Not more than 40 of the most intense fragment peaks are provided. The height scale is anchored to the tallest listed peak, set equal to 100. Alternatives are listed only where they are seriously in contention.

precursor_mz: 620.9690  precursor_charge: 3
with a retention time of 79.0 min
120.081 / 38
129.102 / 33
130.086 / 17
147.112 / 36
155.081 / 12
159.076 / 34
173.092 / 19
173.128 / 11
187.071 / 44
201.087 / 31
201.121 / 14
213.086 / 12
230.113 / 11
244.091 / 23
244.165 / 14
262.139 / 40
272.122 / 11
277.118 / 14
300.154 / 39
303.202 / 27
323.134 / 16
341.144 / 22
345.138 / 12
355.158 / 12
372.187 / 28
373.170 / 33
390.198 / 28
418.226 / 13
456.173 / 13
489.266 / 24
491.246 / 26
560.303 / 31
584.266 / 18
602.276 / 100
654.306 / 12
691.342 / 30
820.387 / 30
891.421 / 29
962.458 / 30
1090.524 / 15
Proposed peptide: DALAEATVQAAEMAADGVK
Reliability: very strong
Next best: none in contention
Modifications: none
Molecular formula: C77H129N21O30S
Calculated mass: 1859.8935 Da
Precursor error: -4.5 ppm
Cleavages seen: 12 of 18
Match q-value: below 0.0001
Protein match: Intermembrane lipid transfer protein VPS13A (Vps13a, Q5H8C4)
Location: 1176-1194
Precursor neutral mass: 1859.885 Da
Assignments: 129.102 (y1-H2O), 130.086 (y1-NH3), 147.112 (y1), 155.081 (int AT-H2O), 159.076 (a2), 173.092 (int AT), 173.128 (int TV-CO), 187.071 (b2), 201.087 (int AE), 201.121 (int TV), 244.091 (int ADG), 272.122 (int AEA), 300.154 (b3), 303.202 (y3), 373.170 (int AEAT), 418.226 (y4), 489.266 (y5), 560.303 (y6), 654.306 (b7-H2O), 691.342 (y7), 820.387 (y8), 891.421 (y9), 962.458 (y10), 1090.524 (y11)

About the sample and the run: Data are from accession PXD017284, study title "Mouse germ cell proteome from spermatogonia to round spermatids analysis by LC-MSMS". Organism: Mus musculus. Sample conditions: material: male germ cells; time: round spermatids; fraction: fraction 1. Cleaved with trypsin. How were the spectra acquired? On Q Exactive HF, using HCD.